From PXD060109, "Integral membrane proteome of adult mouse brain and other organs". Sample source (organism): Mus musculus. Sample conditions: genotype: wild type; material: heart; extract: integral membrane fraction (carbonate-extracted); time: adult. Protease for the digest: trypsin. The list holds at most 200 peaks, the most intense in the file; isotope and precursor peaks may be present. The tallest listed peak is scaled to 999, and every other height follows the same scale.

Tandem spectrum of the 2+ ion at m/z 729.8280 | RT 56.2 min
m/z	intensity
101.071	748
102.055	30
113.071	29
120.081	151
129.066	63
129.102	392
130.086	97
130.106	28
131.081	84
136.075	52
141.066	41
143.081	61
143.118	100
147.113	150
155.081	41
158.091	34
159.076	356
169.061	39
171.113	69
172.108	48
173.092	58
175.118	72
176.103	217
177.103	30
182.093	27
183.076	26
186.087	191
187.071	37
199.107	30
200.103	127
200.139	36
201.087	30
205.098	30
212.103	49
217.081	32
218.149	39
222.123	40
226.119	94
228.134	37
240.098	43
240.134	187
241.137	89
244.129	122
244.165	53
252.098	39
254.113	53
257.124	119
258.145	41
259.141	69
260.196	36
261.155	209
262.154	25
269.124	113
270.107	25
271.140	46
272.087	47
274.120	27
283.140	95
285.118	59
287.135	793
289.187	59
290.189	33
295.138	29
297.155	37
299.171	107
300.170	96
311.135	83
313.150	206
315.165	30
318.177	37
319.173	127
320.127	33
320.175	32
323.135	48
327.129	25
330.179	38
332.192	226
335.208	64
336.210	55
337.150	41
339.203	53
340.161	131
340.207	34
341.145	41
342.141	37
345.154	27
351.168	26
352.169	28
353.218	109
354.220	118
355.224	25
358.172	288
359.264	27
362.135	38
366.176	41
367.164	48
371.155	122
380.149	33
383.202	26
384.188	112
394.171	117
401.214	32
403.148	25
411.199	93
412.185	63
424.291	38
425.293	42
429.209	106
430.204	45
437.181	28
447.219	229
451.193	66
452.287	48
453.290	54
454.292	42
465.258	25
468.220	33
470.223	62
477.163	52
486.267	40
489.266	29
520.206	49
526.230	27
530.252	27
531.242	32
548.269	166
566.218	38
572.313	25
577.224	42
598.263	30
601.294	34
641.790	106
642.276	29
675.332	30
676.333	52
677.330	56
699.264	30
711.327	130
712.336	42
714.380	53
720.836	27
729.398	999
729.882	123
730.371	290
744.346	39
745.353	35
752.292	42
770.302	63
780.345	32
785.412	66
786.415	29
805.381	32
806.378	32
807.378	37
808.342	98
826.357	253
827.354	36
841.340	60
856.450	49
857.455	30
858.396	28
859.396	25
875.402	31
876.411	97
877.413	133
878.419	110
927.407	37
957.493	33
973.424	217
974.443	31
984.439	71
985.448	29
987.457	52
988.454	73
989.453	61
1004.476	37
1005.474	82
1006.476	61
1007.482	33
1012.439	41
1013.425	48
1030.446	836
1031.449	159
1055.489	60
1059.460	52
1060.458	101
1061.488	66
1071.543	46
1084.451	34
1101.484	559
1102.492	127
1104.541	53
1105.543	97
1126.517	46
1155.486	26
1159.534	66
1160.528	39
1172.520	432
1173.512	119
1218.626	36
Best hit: TGQAAGFS(fo)YTDANK
Estimated confidence: 90%
Could also be: none found
Formula: C62H91N17O24
Cleavages seen: 12 of 13
Protein's organism: Mus musculus
Peaks accounted for: 147.11 is y1 | 261.16 is y2 | 332.19 is y3 | 447.22 is y4 | 548.27 is y5 | 711.33 is y6 | 826.36 is y7 | 973.42 is y8 | 1030.45 is y9 | 1101.48 is y10 | 1172.52 is y11 | 159.08 is b2 | 287.14 is b3 | 358.17 is b4 | 429.21 is b5 | 1012.44 is b10 | 129.10 is y1-H2O | 130.09 is y1-NH3 | 244.13 is y2-NH3 | 315.17 is y3-NH3 | 530.25 is y5-H2O | 531.24 is y5-NH3 | 808.34 is y7-H2O | 1013.43 is y9-NH3 | 1084.45 is y10-NH3 | 1155.49 is y11-NH3 | 641.79 is y12-H2O^2 | 642.28 is y12-NH3^2 | 141.07 is b2-H2O | 269.12 is b3-H2O | 270.11 is b3-NH3 | 340.16 is b4-H2O | 341.15 is b4-NH3 | 411.20 is b5-H2O | 412.19 is b5-NH3 | 468.22 is b6-H2O | 131.08 is a2 | 259.14 is a3 | 330.18 is a4 | 401.21 is a5 | 984.44 is a10 | 129.07 is int. AG | 143.08 is int. AA | 158.09 is int. GQ-CO | 172.11 is int. QA-CO | 177.10 is int. GF-CO | 186.09 is int. GQ | 187.07 is int. DA | 200.10 is int. QA | 205.10 is int. GF | 217.08 is int. TD | 257.12 is int. GQA | 271.14 is int. QAA | 101.07 is imm(Q) | 120.08 is imm(F) | 136.08 is imm(Y) | 130.11 is y1-H2O iso1 | 712.34 is y6 iso1 | 827.35 is y7 iso1 | 985.45 is a10 iso1 | 1031.45 is y9 iso1 | 1102.49 is y10 iso1